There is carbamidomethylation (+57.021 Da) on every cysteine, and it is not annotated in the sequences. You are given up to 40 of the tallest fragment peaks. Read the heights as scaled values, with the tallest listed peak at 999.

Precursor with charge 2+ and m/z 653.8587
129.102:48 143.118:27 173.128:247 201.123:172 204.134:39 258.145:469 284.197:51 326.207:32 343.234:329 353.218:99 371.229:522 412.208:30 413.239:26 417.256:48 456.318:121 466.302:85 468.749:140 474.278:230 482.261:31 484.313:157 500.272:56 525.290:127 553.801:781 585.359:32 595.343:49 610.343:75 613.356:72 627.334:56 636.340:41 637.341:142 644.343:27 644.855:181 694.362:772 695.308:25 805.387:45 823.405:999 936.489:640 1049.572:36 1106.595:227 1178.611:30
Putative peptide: SLGLIEGYGGRGK 0.99
Mods: none
Bonds covered: 10 of 12
Peak assignments:
129.102 48 y1-H2O+
143.118 27 ?
173.128 247 a2+
201.123 172 b2+
204.134 39 y2+
258.145 469 b3+
284.197 51 internal-LGL
326.207 32 ?
343.234 329 a4+
353.218 99 b4-H2O+
371.229 522 b4+
412.208 30 y8++
413.239 26 internal-GLIE
417.256 48 y4+
456.318 121 a5+
466.302 85 b5-H2O+
468.749 140 y9++
474.278 230 y5+
482.261 31 ?
484.313 157 b5+
500.272 56 ?
525.290 127 y10++
553.801 781 y11++
585.359 32 a6+
595.343 49 b6-H2O+
610.343 75 y12++
613.356 72 b6+
627.334 56 ?
636.340 41 ?
637.341 142 y6+
644.343 27 ?
644.855 181 p-H2O++
694.362 772 y7+
695.308 25 ?
805.387 45 y8-H2O+
823.405 999 y8+
936.489 640 y9+
1049.572 36 y10+
1106.595 227 y11+
1178.611 30 ?

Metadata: Experimental condition: run type: standard. Which fragmentation method? HCD. The sample consists of synthetic peptides.